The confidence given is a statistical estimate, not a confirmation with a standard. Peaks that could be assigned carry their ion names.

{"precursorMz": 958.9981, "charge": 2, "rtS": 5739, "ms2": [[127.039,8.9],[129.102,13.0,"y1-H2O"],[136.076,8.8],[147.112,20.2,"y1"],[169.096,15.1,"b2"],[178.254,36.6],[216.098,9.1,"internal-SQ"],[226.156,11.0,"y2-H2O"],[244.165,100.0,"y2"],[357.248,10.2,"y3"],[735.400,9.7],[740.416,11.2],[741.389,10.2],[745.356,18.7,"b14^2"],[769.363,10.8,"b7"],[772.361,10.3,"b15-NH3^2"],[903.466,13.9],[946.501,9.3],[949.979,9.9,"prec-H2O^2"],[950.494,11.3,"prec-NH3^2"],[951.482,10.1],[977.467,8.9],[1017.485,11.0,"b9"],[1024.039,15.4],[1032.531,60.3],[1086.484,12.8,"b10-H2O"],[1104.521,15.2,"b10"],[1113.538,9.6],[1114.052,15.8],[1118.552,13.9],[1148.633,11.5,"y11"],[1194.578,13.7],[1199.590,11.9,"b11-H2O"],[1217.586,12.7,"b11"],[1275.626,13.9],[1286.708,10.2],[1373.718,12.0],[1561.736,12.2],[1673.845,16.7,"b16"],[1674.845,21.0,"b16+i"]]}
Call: PAFQTSHTFSIGSQALPK
Probability: 0.99
Calculated monoisotopic mass: 1915.9792 Da
Error: +1.3 ppm
Bonds covered: 9 of 17
Termini: one end was not made by the enzyme

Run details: Experimental condition: organism: Saccharomyces cerevisiae. Proteolytic enzyme: trypsin. Method used for fragmentation: HCD.